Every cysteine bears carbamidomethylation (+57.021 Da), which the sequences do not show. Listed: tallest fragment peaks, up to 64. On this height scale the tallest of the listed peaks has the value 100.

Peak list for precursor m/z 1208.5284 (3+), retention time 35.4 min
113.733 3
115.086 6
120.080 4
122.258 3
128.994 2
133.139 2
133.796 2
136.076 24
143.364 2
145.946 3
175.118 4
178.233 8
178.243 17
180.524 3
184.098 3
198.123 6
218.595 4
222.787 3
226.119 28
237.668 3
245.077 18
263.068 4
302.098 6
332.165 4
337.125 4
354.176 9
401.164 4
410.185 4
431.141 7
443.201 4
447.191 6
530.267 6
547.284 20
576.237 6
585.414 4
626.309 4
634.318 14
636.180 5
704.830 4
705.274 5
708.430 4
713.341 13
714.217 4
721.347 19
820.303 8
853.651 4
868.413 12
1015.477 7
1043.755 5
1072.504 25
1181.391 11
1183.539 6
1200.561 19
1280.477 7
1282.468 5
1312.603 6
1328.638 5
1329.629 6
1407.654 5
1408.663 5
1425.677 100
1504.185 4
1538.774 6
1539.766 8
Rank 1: ALM(+15.99)DEEDMDDVVDADEYLIPQQGFFSSPSTSR, very strong, 99%
Molecular formula: C154H231N37O60S2; Calculated monoisotopic mass: 3622.5603 Da; Explained intensity: 77%; Cleavages seen: 18 of 31; Protein: Epidermal growth factor receptor (EGFR, P00533); Location: 1000-1031; Taxon: Homo sapiens; Precursor neutral mass: 3622.563 Da; Order not shown by the fragments: A1-M3, M8-D10, V12-L18, P28-S31
Fragment matches: y13 1425.68, internal-PQ 226.12, y10 1072.50, Y immonium 136.08, y5 547.28, y11 1200.56, y7 721.35, internal-DE 245.08, y6 634.32, y13++ 713.34, y8 868.41, b10 1181.39, internal-PQQ 354.18, b7 820.30, y14 13C 1539.77, b11 1280.48, internal-DADE 431.14, y9 1015.48, internal-DAD 302.10, b4 447.19, y5-NH3 530.27, internal-PQ-CO 198.12, y11-NH3 1183.54, y14 1538.77, b5 576.24, y13-NH3 1408.66, y12 1328.64, b6 705.27, y13-H2O 1407.65, F immonium 120.08, b3 332.17, internal-VDAD 401.16, y1 175.12, internal-M(+15.99)D 263.07, y13-NH3++ 704.83

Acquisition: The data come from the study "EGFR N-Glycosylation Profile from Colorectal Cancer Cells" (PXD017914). Organism of origin: Homo sapiens. Experimental condition: material: EGFR immunoprecipitate from colorectal cancer cells (in-gel digest); extract: EGFR immunoprecipitation, ~170 kDa gel band. The digest was prepared with trypsin. The mass spectrometer used was Orbitrap Fusion, with HCD as the fragmentation method.